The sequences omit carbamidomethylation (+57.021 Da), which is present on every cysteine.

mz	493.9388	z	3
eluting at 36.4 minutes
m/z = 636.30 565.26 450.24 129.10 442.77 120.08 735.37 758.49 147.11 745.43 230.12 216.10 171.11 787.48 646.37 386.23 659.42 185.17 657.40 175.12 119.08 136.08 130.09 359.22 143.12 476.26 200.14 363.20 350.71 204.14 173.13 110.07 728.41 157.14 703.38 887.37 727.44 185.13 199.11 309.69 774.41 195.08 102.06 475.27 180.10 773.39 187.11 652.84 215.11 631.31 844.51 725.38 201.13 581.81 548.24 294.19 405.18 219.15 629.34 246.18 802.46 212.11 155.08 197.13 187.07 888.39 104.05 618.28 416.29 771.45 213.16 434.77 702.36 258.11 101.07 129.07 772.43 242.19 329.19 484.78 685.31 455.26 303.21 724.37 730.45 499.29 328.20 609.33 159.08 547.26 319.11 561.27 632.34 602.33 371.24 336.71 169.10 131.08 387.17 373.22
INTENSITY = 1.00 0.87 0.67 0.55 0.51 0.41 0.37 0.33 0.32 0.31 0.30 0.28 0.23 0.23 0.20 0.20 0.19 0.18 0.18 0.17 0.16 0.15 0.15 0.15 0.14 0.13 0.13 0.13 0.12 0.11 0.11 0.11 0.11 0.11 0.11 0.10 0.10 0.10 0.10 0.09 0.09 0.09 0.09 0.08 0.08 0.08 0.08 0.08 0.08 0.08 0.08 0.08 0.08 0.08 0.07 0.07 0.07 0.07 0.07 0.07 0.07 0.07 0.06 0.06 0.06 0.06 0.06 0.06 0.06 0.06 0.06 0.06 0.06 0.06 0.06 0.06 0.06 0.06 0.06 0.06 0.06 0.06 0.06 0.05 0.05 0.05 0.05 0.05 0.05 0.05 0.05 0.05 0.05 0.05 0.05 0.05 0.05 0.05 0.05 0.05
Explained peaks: {"175.12": "y1", "363.20": "y3", "450.24": "y4", "565.26": "y5", "636.30": "y6", "735.37": "y7", "242.19": "b2", "499.29": "b4", "646.37": "b5", "745.43": "b6", "373.22": "b6^2+", "844.51": "b7", "547.26": "y5-H2O", "548.24": "y5-NH3", "629.34": "b5-NH3", "728.41": "b6-NH3", "387.17": "EQF-H2O internal", "405.18": "EQF internal", "101.07": "Q immonium", "102.06": "E immonium", "120.08": "F immonium"}
Top candidate: LKEQFVVAN[Deamidated]SSTR, secure
Mods: deamidation on N9
Chemical formula: C64H106N18O22
Calculated monoisotopic mass: 1478.7729 Da
Error: +14.6 ppm
Matched intensity: 36%
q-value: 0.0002
Taxon: Carnobacterium divergens
Neutral mass: 1478.795 Da

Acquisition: Conditions of this sample: material: bacterial cells; medium: meat simulation medium; time: exponential growth phase. Cleaved with trypsin. Instrument used: Q Exactive HF-X. Fragmentation used: HCD.